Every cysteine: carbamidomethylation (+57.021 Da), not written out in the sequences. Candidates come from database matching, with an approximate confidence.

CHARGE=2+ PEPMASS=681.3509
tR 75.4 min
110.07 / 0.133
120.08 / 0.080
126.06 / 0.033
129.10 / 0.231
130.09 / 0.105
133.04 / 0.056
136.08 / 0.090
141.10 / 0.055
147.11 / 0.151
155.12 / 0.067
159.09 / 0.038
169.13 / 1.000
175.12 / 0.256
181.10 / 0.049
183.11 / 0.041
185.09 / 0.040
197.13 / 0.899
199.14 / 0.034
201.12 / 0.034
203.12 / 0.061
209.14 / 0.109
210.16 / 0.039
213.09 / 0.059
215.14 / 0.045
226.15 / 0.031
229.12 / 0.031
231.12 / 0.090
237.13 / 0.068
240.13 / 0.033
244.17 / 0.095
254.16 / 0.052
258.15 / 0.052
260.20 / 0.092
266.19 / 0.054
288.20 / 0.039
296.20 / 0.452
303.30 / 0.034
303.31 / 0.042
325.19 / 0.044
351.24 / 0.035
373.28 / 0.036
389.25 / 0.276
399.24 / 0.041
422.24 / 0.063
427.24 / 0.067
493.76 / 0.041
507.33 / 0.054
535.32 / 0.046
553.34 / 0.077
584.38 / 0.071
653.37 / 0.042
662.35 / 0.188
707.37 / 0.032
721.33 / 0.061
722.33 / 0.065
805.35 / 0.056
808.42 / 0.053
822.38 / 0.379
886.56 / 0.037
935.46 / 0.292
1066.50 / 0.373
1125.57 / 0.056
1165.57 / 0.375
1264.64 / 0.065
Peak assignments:
* 133.04 = imm C(cam)
* 169.13 = a2
* 175.12 = y1
* 197.13 = b2
* 199.14 = internal VV
* 203.12 = internal VM-CO
* 215.14 = internal TI
* 231.12 = internal VM
* 288.20 = y2
* 296.20 = b3
* 389.25 = y3
* 399.24 = a4
* 427.24 = b4
* 662.35 = y6
* 805.35 = y7-NH3
* 822.38 = y7
* 935.46 = y8
* 1066.50 = y9
* 1165.57 = y10
* 1264.64 = y11
Ranking:
- PVVMLCGTDTIR (0.99)
Mass error: +2.2 ppm | Explained intensity: 65% | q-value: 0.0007

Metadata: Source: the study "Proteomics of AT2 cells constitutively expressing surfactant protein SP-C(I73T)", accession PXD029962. The sample was sourced from Mus musculus. Recorded for this sample: strain: C57BL/6J; material: isolated lung alveolar type 2 cells; genotype: Sftpc I73T knock-in with Emc3 deletion in AT2 cells (I73T/CreERT;Emc3 flox/flox). Digestion protease: trypsin. Recorded with HCD fragmentation (instrument: Q Exactive HF).